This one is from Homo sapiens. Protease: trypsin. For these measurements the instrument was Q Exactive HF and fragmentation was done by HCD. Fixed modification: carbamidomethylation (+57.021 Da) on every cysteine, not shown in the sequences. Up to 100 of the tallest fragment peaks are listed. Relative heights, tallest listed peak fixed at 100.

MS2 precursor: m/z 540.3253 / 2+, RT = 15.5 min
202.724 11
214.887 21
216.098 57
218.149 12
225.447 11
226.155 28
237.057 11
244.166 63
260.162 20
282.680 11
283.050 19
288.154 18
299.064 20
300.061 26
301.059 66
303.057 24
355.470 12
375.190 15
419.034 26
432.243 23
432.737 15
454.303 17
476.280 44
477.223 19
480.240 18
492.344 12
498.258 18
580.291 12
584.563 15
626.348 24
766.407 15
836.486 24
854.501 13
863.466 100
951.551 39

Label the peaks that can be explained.
244.166 -> y2; 454.303 -> y4; 854.501 -> y7; 951.551 -> y8; 476.280 -> y8 2+; 226.155 -> b2; 626.348 -> b5; 836.486 -> b7; 498.258 -> internal PAEK(lac)

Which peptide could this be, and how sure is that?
{"KPAEK(lac)PLPK": 0.90}

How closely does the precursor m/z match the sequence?
The theoretical m/z is 540.3266, which gives an error of -2.4 ppm.

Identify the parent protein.
Hepatoma-derived growth factor-related protein 2 (HDGFL2, Q7Z4V5), residues 278 to 286.

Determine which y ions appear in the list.
y2, y4, y7 and y8.

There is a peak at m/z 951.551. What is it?
That peak, m/z 951.551, is y8: the last 8 residues (PAEKPLPK), charge 1+.